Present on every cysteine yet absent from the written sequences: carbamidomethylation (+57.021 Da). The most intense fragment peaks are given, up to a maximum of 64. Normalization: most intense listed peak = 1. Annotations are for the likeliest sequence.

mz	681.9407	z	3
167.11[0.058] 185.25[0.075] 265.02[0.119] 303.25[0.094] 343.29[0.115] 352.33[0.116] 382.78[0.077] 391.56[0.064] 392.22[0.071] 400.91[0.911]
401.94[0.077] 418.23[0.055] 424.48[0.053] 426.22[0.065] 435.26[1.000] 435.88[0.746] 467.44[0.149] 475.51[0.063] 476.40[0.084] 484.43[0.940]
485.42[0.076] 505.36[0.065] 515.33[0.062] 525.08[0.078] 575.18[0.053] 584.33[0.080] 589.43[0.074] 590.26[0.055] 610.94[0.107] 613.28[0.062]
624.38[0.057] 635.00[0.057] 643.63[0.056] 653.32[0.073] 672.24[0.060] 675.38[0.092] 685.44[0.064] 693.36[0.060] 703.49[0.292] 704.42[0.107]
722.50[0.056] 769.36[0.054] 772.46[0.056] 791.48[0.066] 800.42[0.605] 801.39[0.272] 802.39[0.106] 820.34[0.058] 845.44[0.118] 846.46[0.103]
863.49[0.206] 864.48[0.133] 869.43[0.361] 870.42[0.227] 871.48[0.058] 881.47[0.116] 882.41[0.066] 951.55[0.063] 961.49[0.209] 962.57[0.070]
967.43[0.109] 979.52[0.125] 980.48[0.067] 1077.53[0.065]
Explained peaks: 303.25 [y2] | 352.33 [y6²⁺] | 418.23 [y3] | 435.26 [y8-H3PO4²⁺] | 435.88 [y7²⁺] | 484.43 [y8²⁺] | 505.36 [y4] | 685.44 [y6-H2O] | 703.49 [y6] | 704.42 [y6+i] | 769.36 [b7-H3PO4] | 772.46 [y7-H3PO4] | 869.43 [y8-H3PO4] | 967.43 [y8] | 979.52 [b9-H3PO4] | 980.48 [b9-H3PO4+i] | 1077.53 [b9]
Proposed peptides: {"TSSKES[Phospho]S[Phospho]PIPS[Phospho]PTSDRK": "15%", "T[Phospho]S[Phospho]SKESSPIPS[Phospho]PTSDRK": "15%", "T[Phospho]SSKESS[Phospho]PIPS[Phospho]PTSDRK": "15%", "T[Phospho]SS[Phospho]KESSPIPS[Phospho]PTSDRK": "15%", "another sequence or form": "40%"}
The site of the modification is ambiguous.
Measured neutral mass: 2042.800 Da

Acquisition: Sample origin: Homo sapiens. Recorded for this sample: material: fresh frozen brain tissue; clinical group: normal brain. Instrument | Orbitrap Fusion Lumos. Fragments were measured at unit resolution, so match them within 0.5 m/z.